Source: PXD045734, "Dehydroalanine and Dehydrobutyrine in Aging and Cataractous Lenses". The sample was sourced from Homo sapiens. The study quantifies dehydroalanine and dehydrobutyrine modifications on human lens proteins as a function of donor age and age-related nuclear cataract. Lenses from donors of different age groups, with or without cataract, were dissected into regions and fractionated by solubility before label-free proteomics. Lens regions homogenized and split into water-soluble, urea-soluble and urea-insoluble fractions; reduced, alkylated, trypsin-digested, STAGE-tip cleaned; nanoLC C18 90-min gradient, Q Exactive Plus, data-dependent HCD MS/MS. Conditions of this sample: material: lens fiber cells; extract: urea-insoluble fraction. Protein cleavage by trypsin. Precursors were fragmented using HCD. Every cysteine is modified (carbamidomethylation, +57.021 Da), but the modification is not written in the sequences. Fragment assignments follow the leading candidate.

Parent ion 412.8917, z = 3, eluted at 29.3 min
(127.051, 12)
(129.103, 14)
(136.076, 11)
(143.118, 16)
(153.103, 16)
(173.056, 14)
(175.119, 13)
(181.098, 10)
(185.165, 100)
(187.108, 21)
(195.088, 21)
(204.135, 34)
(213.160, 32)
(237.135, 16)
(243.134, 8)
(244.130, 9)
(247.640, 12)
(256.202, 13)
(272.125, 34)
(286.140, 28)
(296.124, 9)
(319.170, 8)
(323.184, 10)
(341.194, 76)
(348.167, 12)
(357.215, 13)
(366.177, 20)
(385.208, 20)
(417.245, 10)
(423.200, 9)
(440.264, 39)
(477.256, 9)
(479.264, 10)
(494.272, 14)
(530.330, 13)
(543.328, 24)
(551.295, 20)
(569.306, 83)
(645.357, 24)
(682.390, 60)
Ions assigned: y3 (341.194); y4 (440.264); b2 (173.056); b3 (286.140); b9(2+) (477.256); y1-H2O (129.103); y3-H2O (323.184)
Sequences that fit:
1. GN(deam)LRAHFVGHK - good
Modifications: deamidation on N2
Molecular formula: C55H85N19O14
Monoisotopic mass: 1235.6523 Da
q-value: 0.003
Protein: Sal-like protein 2 (SALL2, Q9Y467)
Precursor neutral mass: 1235.653 Da